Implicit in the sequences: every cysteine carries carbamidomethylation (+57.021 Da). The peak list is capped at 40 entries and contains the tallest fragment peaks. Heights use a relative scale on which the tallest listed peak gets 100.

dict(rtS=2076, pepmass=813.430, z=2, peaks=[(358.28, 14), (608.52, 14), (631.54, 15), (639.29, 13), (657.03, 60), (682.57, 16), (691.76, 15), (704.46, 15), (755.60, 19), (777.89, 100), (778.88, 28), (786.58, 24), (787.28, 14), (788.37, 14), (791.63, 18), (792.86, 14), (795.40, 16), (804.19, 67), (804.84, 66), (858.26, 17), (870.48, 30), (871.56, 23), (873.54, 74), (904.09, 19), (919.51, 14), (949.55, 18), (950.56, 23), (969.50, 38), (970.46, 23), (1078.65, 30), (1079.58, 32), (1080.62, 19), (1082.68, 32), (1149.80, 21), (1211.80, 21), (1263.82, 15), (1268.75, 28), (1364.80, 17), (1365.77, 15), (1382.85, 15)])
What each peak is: 358.28 = y3 +NPK | 608.52 = y5 +LH | 755.60 = y6 +F | 870.48 = y7 +D | 969.50 = y8 +V | 1082.68 = y9 +I | 1211.80 = y10 +E | 657.03 = y11++ +T | 1268.75 = b11 | 1382.85 = b12 +N | 639.29 = b6-H2O | 1364.80 = b12-H2O | 804.19 = precursor-H2O++ | 970.46 = y8 13C
Top candidate: EALTEIVDFLHNPK (near certain, 99%)
Chemical formula: C74H116N18O23; Calculated monoisotopic mass: 1624.8461 Da; Explained intensity: 37%; Bond coverage: 9 of 13; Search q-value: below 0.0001; Order not shown by the fragments: E1-L3, L10-H11, P13-K14

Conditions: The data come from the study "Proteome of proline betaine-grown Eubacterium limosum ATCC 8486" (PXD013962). Organism of origin: Eubacterium limosum. Sample details: strain: ATCC 8486; material: cells; medium: defined medium with 50 mM proline betaine; treatment: growth substrate proline betaine. Digestion: trypsin. The instrument used was Orbitrap Fusion. Fragment m/z values are accurate only to about 0.5.